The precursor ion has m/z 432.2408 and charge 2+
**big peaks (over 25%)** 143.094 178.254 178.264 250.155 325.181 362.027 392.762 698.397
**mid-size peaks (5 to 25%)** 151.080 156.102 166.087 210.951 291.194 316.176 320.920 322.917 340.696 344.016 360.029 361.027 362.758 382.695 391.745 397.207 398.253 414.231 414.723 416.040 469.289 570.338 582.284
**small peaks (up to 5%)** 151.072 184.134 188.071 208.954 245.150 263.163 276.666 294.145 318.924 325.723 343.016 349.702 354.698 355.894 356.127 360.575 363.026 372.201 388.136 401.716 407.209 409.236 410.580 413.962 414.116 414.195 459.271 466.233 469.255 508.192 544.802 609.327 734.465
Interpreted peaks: 698.397 (b7), 166.087 (y1), 340.696 (b7-H2O 2+), 570.338 (b6), 469.289 (b5), 398.253 (b4), 349.702 (b7 2+), 294.145 (y2), 276.666 (b6-H2O 2+), 466.233 (y4)
Rank 1: RAGIATQF [90%]
Modifications: none
Mass error: +1.1 ppm
Explained intensity: 12%
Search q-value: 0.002
Protein: Zinc finger protein 148 (ZNF148, Q9UQR1)
Protein positions: 741-748
Order not shown by the fragments: R1-I4

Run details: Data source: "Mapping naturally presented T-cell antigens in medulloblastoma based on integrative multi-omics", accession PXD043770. The specimen is from Homo sapiens. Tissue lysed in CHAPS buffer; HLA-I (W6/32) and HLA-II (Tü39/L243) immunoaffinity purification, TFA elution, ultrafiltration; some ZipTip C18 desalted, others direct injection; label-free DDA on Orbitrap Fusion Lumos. Conditions of this sample: material: brain tumor tissue; clinical group: medulloblastoma; extract: HLA class I immunoprecipitation (W6/32). Protease treatment was omitted before the peptides were measured. Fragmentation was carried out by CID, with Orbitrap Fusion Lumos as the instrument.